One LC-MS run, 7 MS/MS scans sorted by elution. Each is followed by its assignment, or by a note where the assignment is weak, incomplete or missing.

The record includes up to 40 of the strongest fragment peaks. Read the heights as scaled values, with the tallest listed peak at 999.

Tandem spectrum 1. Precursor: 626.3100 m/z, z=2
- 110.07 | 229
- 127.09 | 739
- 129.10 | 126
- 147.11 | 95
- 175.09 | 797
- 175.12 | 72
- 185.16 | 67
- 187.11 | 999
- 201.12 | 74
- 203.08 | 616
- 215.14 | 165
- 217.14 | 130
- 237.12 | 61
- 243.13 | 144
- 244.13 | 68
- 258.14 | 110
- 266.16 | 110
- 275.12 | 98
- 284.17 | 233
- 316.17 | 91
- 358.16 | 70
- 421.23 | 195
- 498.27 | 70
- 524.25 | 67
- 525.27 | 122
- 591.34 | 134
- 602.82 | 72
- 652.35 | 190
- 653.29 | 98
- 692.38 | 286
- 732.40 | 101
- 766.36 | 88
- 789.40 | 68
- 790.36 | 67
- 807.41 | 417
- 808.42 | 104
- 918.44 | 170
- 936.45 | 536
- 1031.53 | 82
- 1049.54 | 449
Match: AMLEDTGLHHK - 99%
Modified residues: none
Matched intensity: 62%
Species: Bos taurus
Marked peaks: 110.07 -> Imm-H, 129.10 -> y1-H2O, 147.11 -> y1, 175.09 -> a2, 203.08 -> b2, 215.14 -> internal LE-CO, 243.13 -> internal LE, 266.16 -> y2-H2O, 275.12 -> internal HH, 284.17 -> y2, 316.17 -> b3, 358.16 -> internal LED, 421.23 -> y3, 525.27 -> y9++, 591.34 -> y5, 692.38 -> y6, 789.40 -> y7-H2O, 807.41 -> y7, 918.44 -> y8-H2O, 936.45 -> y8, 1031.53 -> y9-H2O, 1049.54 -> y9

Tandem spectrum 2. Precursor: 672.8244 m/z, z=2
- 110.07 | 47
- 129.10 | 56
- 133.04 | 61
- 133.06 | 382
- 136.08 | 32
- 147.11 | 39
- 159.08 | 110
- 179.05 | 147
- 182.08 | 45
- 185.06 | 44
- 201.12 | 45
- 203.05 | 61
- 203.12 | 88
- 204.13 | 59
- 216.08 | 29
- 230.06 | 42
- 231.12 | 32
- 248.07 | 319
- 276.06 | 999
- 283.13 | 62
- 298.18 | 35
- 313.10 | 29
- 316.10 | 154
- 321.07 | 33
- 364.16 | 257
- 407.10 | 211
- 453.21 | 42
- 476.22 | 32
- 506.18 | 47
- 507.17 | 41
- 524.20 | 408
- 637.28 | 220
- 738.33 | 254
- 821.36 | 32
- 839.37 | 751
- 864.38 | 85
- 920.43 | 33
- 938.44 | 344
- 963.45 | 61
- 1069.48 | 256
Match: SLHDPEGQVVTY - 90%
Modified residues: none
Matched intensity: 7%
Species: Bos taurus
Marked peaks: 110.07 -> Imm-H, 136.08 -> Imm-Y, 182.08 -> y1, 201.12 -> b2, 283.13 -> y2, 453.21 -> b4, 864.38 -> b8, 963.45 -> b9

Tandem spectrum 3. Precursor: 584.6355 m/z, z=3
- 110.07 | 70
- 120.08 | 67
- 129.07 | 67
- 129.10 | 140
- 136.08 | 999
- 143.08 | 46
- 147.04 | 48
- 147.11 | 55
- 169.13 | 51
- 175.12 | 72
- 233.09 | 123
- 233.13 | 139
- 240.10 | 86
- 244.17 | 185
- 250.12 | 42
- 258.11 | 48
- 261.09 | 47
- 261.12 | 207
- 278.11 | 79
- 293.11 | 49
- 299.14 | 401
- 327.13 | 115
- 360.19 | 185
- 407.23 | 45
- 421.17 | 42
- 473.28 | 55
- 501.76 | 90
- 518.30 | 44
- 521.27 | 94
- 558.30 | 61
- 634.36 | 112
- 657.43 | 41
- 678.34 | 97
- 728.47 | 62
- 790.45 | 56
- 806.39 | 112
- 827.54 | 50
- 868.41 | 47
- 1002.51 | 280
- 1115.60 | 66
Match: YNPYVLPVQC[+57.0215]TGK[+57.0215]R - 70%
Marked peaks: 136.08 -> Imm-Y, 175.12 -> y1, 233.13 -> internal PY-CO, 250.12 -> a2, 261.09 -> b2-NH3, 261.12 -> internal PY, 278.11 -> b2, 360.19 -> internal PYV, 473.28 -> internal PYVL, 501.76 -> y8++, 518.30 -> y4, 558.30 -> y9++, 678.34 -> y5, 806.39 -> y6, 1002.51 -> y8, 1115.60 -> y9

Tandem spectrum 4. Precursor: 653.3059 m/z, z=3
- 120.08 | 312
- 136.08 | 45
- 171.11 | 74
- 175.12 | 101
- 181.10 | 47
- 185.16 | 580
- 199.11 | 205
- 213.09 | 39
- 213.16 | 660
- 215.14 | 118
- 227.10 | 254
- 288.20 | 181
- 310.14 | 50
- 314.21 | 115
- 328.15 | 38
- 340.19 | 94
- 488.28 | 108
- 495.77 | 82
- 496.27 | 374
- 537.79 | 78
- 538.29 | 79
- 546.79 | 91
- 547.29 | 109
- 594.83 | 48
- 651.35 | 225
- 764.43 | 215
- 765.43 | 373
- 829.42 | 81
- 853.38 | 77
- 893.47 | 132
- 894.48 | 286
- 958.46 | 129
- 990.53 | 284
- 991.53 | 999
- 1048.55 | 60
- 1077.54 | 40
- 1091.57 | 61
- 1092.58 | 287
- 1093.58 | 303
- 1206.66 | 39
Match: LRFPAEDEFPDLSGHNN - 60%
Marked peaks: 120.08 -> Imm-F, 829.42 -> b7, 853.38 -> y8, 958.46 -> b8

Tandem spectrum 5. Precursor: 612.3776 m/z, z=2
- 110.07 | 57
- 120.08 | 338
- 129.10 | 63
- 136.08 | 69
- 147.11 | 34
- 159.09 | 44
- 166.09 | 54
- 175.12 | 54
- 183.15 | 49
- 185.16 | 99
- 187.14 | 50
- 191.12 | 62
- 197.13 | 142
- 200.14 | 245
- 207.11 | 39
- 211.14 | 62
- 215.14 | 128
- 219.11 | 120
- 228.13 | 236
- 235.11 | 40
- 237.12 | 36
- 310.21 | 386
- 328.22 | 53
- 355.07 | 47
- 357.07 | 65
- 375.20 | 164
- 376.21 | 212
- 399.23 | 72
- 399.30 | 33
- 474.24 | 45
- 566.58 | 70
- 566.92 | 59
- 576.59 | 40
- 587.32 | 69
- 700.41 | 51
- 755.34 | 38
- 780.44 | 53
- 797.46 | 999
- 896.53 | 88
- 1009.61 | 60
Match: LTLVPLLANNR - 99%
Modified residues: none
Matched intensity: 51%
Species: Bos taurus
Marked peaks: 175.12 -> y1, 183.15 -> internal PL-CO, 187.14 -> a2, 197.13 -> b2-H2O, 211.14 -> internal PL, 215.14 -> b2, 310.21 -> b3-H2O, 328.22 -> b3, 399.23 -> y7++, 474.24 -> y4, 587.32 -> y5, 700.41 -> y6, 780.44 -> y7-NH3, 797.46 -> y7, 896.53 -> y8, 1009.61 -> y9

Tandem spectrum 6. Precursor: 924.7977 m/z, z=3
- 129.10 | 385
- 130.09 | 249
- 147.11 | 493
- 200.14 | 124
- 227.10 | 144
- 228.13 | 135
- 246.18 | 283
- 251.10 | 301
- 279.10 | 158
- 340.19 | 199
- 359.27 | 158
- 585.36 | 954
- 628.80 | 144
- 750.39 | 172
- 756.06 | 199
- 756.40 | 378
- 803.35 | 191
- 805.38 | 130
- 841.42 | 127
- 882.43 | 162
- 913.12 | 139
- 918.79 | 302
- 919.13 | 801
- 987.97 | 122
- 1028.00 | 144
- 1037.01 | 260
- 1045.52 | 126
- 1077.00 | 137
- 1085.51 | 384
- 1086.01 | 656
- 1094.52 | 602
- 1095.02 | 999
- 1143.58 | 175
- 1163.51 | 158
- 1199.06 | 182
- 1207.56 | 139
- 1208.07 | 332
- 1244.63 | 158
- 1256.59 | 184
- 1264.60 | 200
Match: unassigned

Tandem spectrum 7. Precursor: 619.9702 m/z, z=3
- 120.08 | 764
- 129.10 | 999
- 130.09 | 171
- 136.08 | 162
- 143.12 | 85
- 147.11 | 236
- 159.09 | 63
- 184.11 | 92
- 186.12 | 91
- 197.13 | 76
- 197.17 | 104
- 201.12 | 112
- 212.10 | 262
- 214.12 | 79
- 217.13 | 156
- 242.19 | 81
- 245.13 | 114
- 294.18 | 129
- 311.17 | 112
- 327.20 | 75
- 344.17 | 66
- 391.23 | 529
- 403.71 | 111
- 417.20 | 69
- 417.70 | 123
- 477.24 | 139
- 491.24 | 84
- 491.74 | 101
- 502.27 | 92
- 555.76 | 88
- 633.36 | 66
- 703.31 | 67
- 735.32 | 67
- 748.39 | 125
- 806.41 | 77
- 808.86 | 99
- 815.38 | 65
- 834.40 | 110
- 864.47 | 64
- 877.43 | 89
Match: KIPNPDFFEDLEPFK with a sodium ion in place of a proton (+21.982 Da) (unlocalised) - 90%
Species: Bos taurus
Marked peaks: 120.08 -> Imm-F, 129.10 -> y1-H2O, 130.09 -> y1-NH3, 147.11 -> y1, 184.11 -> internal PN-CO, 212.10 -> internal PN, 217.13 -> internal PF-CO, 242.19 -> b2, 245.13 -> internal PF, 294.18 -> y2, 344.17 -> b6++, 391.23 -> y3, 417.70 -> b7++, 491.24 -> b8++, 491.74 -> b8++ 13C, 502.27 -> y4-H2O, 555.76 -> b9++, 633.36 -> y5, 703.31 -> y11++, 748.39 -> y6, 808.86 -> y13++, 834.40 -> b7, 877.43 -> y7

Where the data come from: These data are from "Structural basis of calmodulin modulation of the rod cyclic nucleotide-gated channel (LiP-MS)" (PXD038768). The analysed material came from Bos taurus. Limited proteolysis coupled to mass spectrometry (LiP-MS) was used to map structural changes in the rod cyclic nucleotide-gated channel when it binds calmodulin, directly in native bovine rod outer segment membranes. Membrane suspensions were incubated with increasing amounts of calmodulin (0-3 ug) and briefly digested with proteinase K (LiP), or mock-treated with water as trypsin-only controls, in quadruplicates. The sample: material: rod outer segment membranes. The proteins underwent trypsin digestion. How were the spectra acquired? On Orbitrap Exploris 480, using HCD.